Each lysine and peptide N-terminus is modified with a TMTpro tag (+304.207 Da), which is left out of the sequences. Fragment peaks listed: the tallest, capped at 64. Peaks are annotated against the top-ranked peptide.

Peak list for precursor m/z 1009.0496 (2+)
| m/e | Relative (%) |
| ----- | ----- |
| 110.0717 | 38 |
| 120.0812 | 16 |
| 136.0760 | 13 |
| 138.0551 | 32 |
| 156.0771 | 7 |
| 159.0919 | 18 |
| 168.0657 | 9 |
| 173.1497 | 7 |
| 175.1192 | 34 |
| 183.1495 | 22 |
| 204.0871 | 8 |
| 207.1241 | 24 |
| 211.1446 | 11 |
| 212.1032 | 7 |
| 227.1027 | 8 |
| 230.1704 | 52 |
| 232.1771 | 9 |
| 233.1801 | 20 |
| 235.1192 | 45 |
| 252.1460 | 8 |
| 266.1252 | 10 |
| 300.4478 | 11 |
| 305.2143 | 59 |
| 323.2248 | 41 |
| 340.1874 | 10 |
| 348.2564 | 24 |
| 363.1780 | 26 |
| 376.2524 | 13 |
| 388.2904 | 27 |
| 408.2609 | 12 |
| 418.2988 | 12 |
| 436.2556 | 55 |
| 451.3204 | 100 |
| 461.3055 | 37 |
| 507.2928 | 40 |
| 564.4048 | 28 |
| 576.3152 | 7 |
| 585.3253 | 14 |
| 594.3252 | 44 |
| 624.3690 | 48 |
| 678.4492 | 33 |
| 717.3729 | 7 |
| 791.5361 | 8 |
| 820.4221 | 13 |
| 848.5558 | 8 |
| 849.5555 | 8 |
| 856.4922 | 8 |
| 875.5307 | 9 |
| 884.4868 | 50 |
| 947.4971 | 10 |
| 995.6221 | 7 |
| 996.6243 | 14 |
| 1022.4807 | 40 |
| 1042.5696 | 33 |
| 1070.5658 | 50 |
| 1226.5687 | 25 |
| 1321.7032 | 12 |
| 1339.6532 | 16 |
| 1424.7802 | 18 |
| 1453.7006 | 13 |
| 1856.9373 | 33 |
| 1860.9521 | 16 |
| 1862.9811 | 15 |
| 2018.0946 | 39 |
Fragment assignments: {"Imm-F": 120.0812, "intact tag": 305.2143, "a1": 408.2609, "b1": 436.2556, "y1": 451.3204, "b2": 507.2928, "y2": 564.4048, "b3-H2O": 576.3152, "b3": 594.3252, "y3": 678.4492, "y4": 791.5361, "b5": 820.4221, "y5": 848.5558, "y5 isotope": 849.5555, "y6": 995.6221, "b7": 1022.4807, "b9": 1226.5687, "b10": 1339.6532, "b11": 1453.7006}
Candidates, best first:
1) MASPESDFGINLK [99%]
Modifications: only the fixed ones
Calculated monoisotopic mass: 2016.0847 Da
Precursor error: -0.0 ppm
Protein: Neuroblast differentiation-associated protein AHNAK (AHNAK, Q09666)
Residues: 5550-5562
Organism: Homo sapiens
Neutral mass: 2016.085 Da
Termini: one end was not made by the enzyme
Order taken from the database: P4-E5, S6-D7

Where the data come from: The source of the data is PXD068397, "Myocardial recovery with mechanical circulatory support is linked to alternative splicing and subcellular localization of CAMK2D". The sample was sourced from Homo sapiens. The proteins underwent trypsin digestion. The experiment used Q Exactive HF-X as its mass spectrometer. Fragment m/z values are singly charged equivalents where a charge could be assigned, and as recorded otherwise.